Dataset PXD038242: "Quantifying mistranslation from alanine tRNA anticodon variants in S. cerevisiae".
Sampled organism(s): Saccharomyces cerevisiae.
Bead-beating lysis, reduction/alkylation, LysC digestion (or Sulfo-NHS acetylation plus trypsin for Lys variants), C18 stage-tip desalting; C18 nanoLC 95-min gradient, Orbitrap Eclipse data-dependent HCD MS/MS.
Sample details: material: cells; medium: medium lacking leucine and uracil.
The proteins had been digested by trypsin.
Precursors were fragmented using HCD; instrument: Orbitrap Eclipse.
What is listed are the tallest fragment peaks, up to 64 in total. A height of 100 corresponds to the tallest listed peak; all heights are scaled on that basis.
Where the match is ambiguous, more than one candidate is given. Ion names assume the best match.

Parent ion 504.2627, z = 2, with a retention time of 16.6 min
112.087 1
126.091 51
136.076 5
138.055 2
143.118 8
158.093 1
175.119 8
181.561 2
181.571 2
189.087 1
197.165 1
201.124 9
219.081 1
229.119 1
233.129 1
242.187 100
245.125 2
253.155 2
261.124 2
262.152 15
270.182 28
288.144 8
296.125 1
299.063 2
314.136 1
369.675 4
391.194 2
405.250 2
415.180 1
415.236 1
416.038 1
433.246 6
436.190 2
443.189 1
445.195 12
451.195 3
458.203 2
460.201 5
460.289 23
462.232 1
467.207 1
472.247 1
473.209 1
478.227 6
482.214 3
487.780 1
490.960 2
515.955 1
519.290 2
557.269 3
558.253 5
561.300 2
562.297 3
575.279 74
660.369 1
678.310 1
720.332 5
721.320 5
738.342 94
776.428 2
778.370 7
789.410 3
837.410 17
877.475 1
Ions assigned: 175.12 is y1 +R | 262.15 is y2 +S | 391.19 is y3 +E | 478.23 is y4 +S | 575.28 is y5 +P | 288.14 is y5²⁺ | 738.34 is y6 +Y | 369.68 is y6²⁺ | 837.41 is y7 +V | 270.18 is b2 +K[+42.0106]V | 433.25 is b3 +Y | 158.09 is y1-NH3 | 245.13 is y2-NH3 | 557.27 is y5-H2O | 558.25 is y5-NH3 | 720.33 is y6-H2O | 721.32 is y6-NH3 | 253.16 is b2-NH3 | 415.24 is b3-H2O | 143.12 is a1 | 242.19 is a2 | 405.25 is a3 | 233.13 is int YP-CO | 261.12 is int YP | 296.13 is int PSE-H2O | 314.14 is int PSE | 112.09 is imm(R-NH3) | 126.09 is imm(K(ac)-NH3) | 136.08 is imm(Y)
Top candidate: K[+42.0106]VYPSESR
P(correct): 0.98
Modifications: acetylation on K1 | Elemental formula: C44H70N12O15 | Calculated mass: 1006.5084 Da | Mass error: +2.5 ppm | Intensity explained: 81% | Cleavages seen: 7 of 7 | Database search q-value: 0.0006 | From protein: DNA-directed RNA polymerase I subunit RPA135 (RPA135, P22138) | Stretches of unproven order: none